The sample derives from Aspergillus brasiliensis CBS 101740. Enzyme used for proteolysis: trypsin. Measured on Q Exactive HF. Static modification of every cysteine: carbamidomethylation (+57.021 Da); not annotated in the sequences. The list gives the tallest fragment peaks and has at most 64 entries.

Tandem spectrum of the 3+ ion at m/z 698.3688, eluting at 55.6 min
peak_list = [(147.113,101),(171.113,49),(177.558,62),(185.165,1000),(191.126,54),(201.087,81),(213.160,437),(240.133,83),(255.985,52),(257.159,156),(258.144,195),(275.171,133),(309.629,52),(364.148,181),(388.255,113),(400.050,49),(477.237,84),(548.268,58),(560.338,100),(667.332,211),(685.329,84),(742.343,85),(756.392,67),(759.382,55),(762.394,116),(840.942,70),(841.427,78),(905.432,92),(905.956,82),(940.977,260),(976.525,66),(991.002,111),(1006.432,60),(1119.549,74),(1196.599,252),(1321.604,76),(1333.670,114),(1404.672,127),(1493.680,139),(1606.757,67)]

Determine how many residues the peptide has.
Peptide length = 19 residues.

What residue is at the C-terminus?
K, lysine.

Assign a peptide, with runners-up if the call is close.
IVAEYLAHGYTLSDTAIQK (prob. 0.99)

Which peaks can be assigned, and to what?
y1 at 147.113; internal-VA at 171.113; a2 at 185.165; internal-AE at 201.087; b2 at 213.160; y2-18 at 257.159; y2-17 at 258.144; y2 at 275.171; internal-AEY at 364.148; y3 at 388.255; y5 at 560.338; y12^2 at 667.332; y7 at 762.394; y15^2 at 840.942; y17^2 at 940.977; y9 at 976.525; y11 at 1196.599; y12 at 1333.670

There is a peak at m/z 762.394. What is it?
Ion y7 is the peak at m/z 762.394: the last 7 residues (SDTAIQK), charge 1+.

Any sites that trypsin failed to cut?
None.